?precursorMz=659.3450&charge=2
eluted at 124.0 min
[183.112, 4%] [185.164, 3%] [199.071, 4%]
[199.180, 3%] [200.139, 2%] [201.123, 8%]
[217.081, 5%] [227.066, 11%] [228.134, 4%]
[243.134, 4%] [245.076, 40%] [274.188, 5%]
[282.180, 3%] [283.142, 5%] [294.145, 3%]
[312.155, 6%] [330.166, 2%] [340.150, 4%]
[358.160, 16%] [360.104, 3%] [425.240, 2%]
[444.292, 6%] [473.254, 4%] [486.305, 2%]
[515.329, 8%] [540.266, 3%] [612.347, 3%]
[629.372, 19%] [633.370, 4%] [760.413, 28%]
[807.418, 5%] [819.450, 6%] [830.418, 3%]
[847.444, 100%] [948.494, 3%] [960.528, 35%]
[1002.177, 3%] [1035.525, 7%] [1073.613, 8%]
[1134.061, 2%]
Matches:
- EDLLSMNAGIVR, 99%
Formula: C55H96N16O19S | Calculated mass: 1316.6758 Da | Precursor error: -0.3 ppm | Explained intensity: 79% | Neutral mass: 1316.675 Da
Fragment ions: y2 = 274.188, y4 = 444.292, y5 = 515.329, y6 = 629.372, y7 = 760.413, y8 = 847.444, y9 = 960.528, y10 = 1073.613, b2 = 245.076, b3 = 358.160, y6-NH3 = 612.347, y8-NH3 = 830.418, b2-H2O = 227.066, b3-H2O = 340.150, b5-H2O = 540.266, a2 = 217.081, a3 = 330.166, int. LS-H2O = 183.112, int. LS = 201.123
Further peaks fit a co-eluting peptide: GPQSEWFPTIR/2 at m/z 659.34, with y4 = 486.305, y5 = 633.370, y6 = 819.450, y7 = 948.494, y8 = 1035.525

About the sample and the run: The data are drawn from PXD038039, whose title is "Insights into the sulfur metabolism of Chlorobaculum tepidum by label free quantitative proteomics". Species of origin: Chlorobaculum tepidum TLS. The sample: material: whole cell lysate; time: 40 hours post incubation. The peptides result from digestion with trypsin. Peptides were fragmented with HCD.